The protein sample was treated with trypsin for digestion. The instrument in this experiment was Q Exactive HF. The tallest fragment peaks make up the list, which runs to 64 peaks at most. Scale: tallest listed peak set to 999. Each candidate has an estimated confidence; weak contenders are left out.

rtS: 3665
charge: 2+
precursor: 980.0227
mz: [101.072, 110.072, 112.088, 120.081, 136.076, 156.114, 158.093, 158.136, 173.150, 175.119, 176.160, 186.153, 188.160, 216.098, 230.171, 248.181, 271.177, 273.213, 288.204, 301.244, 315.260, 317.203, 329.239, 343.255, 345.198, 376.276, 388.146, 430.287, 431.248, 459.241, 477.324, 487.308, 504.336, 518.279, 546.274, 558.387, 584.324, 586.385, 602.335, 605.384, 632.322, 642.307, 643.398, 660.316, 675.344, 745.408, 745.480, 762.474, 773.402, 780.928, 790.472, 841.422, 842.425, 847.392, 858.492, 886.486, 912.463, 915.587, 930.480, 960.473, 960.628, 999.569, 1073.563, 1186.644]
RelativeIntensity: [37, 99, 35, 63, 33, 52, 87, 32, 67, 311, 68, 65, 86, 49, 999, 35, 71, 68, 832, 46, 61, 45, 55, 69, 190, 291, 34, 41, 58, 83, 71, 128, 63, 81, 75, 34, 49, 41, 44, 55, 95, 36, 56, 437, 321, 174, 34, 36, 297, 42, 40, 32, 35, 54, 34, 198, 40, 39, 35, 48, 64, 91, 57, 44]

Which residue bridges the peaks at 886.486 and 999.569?
The separation is 113.083, consistent with leucine or isoleucine (L/I) at residue mass 113.084.

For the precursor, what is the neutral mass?
First m/z − 1.00728, then × 2: 1958.031 Da.

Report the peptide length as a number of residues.
It contains 16 residues.

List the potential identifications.
[+229.1629]-DNSNIILLGDSQGDLR
How sure: 99%

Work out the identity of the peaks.
175.119 y1, 288.204 y2, 675.344 y6, 847.392 y8, 960.473 y9, 1073.563 y10, 1186.644 y11, 345.198 b1, 459.241 b2, 546.274 b3, 660.316 b4, 773.402 b5, 886.486 b6, 999.569 b7, 158.093 y1-17, 271.177 y2-17, 642.307 b4-18, 317.203 a1, 431.248 a2, 518.279 a3, 632.322 a4, 745.408 a5, 858.492 a6, 216.098 internal-SQ, 388.146 internal-GDSQ, 101.072 imm Q, 112.088 imm R-17, 230.171 whole tag